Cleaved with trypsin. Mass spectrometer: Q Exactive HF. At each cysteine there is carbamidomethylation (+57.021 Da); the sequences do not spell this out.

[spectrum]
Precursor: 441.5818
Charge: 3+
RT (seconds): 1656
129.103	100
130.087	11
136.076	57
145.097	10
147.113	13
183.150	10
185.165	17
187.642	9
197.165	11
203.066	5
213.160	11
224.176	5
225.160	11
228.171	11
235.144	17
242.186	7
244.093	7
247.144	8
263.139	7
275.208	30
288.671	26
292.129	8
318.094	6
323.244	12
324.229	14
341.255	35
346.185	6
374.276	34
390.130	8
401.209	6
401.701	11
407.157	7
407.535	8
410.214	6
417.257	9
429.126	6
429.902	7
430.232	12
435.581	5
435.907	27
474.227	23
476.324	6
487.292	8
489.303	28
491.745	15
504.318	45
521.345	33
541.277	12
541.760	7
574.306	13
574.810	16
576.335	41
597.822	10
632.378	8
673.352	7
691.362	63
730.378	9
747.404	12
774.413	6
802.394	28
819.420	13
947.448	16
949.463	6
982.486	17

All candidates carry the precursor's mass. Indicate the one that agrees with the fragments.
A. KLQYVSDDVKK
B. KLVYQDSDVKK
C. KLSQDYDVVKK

B. Ion matches (b and y): 12 for A, 21 for B and 8 for C.

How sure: near certain, 99%
Marked peaks:
147.113 y1 +K
275.208 y2 +K
374.276 y3 +V
187.642 y3²⁺
489.303 y4 +D
576.335 y5 +S
288.671 y5²⁺
691.362 y6 +D
346.185 y6²⁺
819.420 y7 +Q
410.214 y7²⁺
982.486 y8 +Y
491.745 y8²⁺
541.277 y9²⁺ +V
597.822 y10²⁺ +L
242.186 b2 +KL
341.255 b3 +V
504.318 b4 +Y
632.378 b5 +Q
747.404 b6 +D
949.463 b8 +SD
129.103 y1-H2O
130.087 y1-NH3
673.352 y6-H2O
802.394 y7-NH3
401.209 y7-H2O²⁺
401.701 y7-NH3²⁺
224.176 b2-H2O
225.160 b2-NH3
323.244 b3-H2O
324.229 b3-NH3
487.292 b4-NH3
730.378 b6-NH3
476.324 a4
435.581 prec-H2O³⁺
435.907 prec-NH3³⁺
185.165 LV-CO internal
203.066 DS internal
213.160 LV internal
228.171 VK internal
235.144 VY-CO internal
244.093 QD internal
263.139 VY internal
292.129 YQ internal
318.094 DSD internal
407.157 YQD internal
430.232 SDVK internal
136.076 immonium Y